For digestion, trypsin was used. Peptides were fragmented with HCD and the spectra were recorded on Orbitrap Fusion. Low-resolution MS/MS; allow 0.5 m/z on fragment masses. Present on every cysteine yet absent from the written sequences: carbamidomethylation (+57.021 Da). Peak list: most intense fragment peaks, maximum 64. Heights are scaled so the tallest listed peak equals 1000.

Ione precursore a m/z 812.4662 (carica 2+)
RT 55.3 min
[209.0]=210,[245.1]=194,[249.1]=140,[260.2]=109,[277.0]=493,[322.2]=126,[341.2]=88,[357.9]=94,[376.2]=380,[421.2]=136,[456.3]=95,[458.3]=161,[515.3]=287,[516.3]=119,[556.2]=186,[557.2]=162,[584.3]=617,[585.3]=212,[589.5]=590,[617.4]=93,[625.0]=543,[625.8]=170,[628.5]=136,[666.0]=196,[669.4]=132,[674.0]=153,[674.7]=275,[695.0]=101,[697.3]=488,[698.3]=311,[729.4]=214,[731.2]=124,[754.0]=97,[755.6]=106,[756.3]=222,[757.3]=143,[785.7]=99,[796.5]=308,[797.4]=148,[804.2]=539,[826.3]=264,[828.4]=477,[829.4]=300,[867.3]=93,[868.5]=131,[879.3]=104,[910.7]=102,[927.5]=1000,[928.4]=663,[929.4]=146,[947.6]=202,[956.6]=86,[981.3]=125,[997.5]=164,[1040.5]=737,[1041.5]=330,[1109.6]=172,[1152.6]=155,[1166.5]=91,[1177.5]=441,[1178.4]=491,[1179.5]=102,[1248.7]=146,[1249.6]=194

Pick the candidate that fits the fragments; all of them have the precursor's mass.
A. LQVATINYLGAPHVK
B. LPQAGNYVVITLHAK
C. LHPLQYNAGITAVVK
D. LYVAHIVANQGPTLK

Answer: D
The b and y ions that match come to 3 for A, 1 for B, 2 for C and 22 for D.

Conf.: very high
Peak annotations: 249.1 = a2; 260.2 = y2; 277.0 = b2; 376.2 = b3; 458.3 = y4; 515.3 = y5; 516.3 = y5 M+1; 556.2 = a5; 584.3 = b5; 585.3 = b5 M+1; 589.5 = y11^2+; 625.0 = y12^2+; 669.4 = a6; 697.3 = b6; 796.5 = b7; 797.4 = b7 M+1; 804.2 = precursor-NH3^2+; 828.4 = y8; 829.4 = y8 M+1; 867.3 = b8; 927.5 = y9; 928.4 = y9 M+1; 981.3 = b9; 1040.5 = y10; 1041.5 = y10 M+1; 1109.6 = b10; 1166.5 = b11; 1177.5 = y11; 1248.7 = y12